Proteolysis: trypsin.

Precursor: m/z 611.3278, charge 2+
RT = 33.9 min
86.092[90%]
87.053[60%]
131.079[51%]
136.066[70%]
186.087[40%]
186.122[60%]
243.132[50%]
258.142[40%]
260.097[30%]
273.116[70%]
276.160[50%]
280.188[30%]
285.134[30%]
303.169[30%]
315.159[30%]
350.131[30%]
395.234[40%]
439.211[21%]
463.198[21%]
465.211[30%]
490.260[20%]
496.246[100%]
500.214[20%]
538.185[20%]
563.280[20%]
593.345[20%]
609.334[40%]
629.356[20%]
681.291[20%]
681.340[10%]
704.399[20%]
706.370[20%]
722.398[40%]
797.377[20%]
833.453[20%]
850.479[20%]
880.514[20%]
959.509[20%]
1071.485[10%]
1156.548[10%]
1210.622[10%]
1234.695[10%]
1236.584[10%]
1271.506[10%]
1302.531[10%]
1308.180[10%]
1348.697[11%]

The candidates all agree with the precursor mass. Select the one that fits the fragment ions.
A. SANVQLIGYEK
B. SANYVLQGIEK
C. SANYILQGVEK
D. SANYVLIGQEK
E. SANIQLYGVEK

The answer is A, SANVQLIGYEK. Matched b and y ions: 7 for A, 2 for B, 2 for C, 2 for D and 2 for E.

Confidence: 99%
Assignments: 87.053 -> immonium N, 131.079 -> a2, 258.142 -> y2-H2O, 273.116 -> b3, 276.160 -> y2, 439.211 -> y3, 496.246 -> y4, 609.334 -> y5, 704.399 -> y6-H2O, 722.398 -> y6, 833.453 -> y7-NH3, 850.479 -> y7